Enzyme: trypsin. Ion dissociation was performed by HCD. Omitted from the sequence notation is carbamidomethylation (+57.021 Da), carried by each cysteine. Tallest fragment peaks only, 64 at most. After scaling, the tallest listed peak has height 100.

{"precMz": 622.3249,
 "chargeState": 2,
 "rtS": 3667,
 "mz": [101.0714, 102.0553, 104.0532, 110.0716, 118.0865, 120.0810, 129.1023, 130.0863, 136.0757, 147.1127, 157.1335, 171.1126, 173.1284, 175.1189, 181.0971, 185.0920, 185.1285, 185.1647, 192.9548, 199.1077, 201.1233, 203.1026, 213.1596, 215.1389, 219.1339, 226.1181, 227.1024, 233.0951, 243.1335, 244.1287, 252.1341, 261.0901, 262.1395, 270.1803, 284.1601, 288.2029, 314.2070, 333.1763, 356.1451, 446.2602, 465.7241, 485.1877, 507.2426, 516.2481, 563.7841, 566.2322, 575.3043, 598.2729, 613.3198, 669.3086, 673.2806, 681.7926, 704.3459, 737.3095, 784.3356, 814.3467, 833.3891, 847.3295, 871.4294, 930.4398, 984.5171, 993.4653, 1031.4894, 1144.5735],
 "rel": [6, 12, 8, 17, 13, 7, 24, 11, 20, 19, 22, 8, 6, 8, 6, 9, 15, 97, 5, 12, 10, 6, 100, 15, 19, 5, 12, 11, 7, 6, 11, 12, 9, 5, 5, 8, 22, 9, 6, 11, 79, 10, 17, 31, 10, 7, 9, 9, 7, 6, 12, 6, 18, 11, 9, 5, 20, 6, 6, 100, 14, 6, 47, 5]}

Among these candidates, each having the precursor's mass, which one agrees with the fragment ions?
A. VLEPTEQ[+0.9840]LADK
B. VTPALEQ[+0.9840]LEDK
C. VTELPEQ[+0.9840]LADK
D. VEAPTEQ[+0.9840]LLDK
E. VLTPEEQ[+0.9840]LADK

E - VLTPEEQ[+0.9840]LADK.

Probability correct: 99%
Interpreted peaks: y1 147.11, y2 262.14, y3 333.18, y4 446.26, y5 575.30, y6 704.35, y7 833.39, y8 930.44, y8++ 465.72, y9 1031.49, y9++ 516.25, y10 1144.57, b2 213.16, b3 314.21, y1-H2O 129.10, y1-NH3 130.09, y2-H2O 244.13, y9-H2O++ 507.24, y10-H2O++ 563.78, a2 185.16, parent-H2O++ 613.32, int. LA-CO 157.13, int. TP-CO 171.11, int. TP-H2O 181.10, int. LA 185.13, int. TP 199.11, int. LT 215.14, int. PE 227.10, int. Q[+0.9840]L 243.13, int. PEE 356.15, int. PEEQ[+0.9840] 485.19, int. PEEQ[+0.9840]L 598.27, int. PEEQ[+0.9840]LA 669.31, Imm-E 102.06